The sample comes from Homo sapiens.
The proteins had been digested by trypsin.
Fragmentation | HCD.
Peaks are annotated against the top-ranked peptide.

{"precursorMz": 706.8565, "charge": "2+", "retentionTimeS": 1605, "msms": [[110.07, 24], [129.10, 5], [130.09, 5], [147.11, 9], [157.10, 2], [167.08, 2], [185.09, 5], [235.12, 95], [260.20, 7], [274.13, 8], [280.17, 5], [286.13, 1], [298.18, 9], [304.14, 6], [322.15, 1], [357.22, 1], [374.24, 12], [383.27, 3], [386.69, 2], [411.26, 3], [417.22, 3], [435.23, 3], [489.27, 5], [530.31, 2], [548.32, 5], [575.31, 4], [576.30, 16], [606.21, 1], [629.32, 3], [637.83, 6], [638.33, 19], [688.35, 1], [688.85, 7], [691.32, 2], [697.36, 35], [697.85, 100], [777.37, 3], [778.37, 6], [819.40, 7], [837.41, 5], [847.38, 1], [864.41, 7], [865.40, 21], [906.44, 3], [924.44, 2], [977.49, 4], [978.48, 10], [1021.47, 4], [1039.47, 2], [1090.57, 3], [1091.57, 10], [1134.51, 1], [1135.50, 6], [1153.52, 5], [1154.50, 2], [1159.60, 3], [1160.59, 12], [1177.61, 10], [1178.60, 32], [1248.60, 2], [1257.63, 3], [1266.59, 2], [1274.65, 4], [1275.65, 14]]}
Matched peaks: y1 +K = 147.11 | y2 +L = 260.20 | y3 +N = 374.24 | y4 +N(+0.98) = 489.27 | y5 +S = 576.30 | y6 +D = 691.32 | y7 +S = 778.37 | y8 +S = 865.40 | y9 +I = 978.48 | y10 +L = 1091.57 | y11 +S = 1178.60 | y12 +P = 1275.65 | y12++ = 638.33 | b2 +HP = 235.12 | b3 +S = 322.15 | b4 +L = 435.23 | b5 +I = 548.32 | b8 +SSD = 837.41 | b9 +S = 924.44 | b10 +N(+0.98) = 1039.47 | b11 +N = 1153.52 | b12 +L = 1266.59 | y1-H2O = 129.10 | y1-NH3 = 130.09 | y3-NH3 = 357.22 | y8-H2O = 847.38 | y11-H2O = 1160.59 | y12-H2O = 1257.63 | y12-H2O++ = 629.32 | b3-H2O = 304.14 | b4-H2O = 417.22 | b5-H2O = 530.31 | b8-H2O = 819.40 | b9-H2O = 906.44 | b10-H2O = 1021.47 | b11-H2O = 1135.50 | b12-H2O = 1248.60 | precursor-H2O++ = 697.85 | internal PS-CO = 157.10 | internal PS-H2O = 167.08 | internal PS = 185.09 | internal PSL-H2O = 280.17 | internal PSL = 298.18 | internal PSLI = 411.26 | imm. H = 110.07
Candidate peptides:
* HPSLISSDSN(+0.98)NLK: 99%
Modifications: deamidation on N10 | Calculated mass: 1411.6943 Da | Mass error: +2.9 ppm | Share of listed intensity explained: 82% | Protein: Transmembrane protein 25 (TMEM25, Q86YD3) | Species: Homo sapiens | Order taken from the database: none